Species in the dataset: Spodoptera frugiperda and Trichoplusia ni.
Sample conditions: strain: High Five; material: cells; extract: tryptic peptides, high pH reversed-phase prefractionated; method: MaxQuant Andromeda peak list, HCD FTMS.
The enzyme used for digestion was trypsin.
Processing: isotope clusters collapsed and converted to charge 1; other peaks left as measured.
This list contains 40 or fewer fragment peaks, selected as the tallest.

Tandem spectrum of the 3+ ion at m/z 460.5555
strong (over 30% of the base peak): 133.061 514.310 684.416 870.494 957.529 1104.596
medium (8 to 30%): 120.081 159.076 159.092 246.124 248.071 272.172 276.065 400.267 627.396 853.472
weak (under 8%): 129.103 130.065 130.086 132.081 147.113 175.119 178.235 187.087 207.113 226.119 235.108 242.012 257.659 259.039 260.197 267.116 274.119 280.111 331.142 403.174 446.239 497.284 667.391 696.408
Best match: DC(+57.02)FSWGINKPR 99%
Modified residues: carbamidomethylation on C2; Calculated mass: 1378.6452 Da; Error: -0.4 ppm; Backbone bonds with an ion: 9 of 10; Species: Trichoplusia ni; Precursor neutral mass: 1378.645 Da; Order not shown by the fragments: D1-C2
Peak labels: 175.119: y1 | 272.172: y2 | 400.267: y3 | 514.310: y4 | 257.659: y4++ | 627.396: y5 | 684.416: y6 | 870.494: y7 | 957.529: y8 | 1104.596: y9 | 276.065: b2 | 497.284: y4-NH3 | 667.391: y6-NH3 | 853.472: y7-NH3 | 248.071: a2 | 207.113: internal FS-CO | 235.108: internal FS | 246.124: internal SW-CO | 274.119: internal SW | 331.142: internal SWG | 120.081: imm(F) | 159.092: imm(W)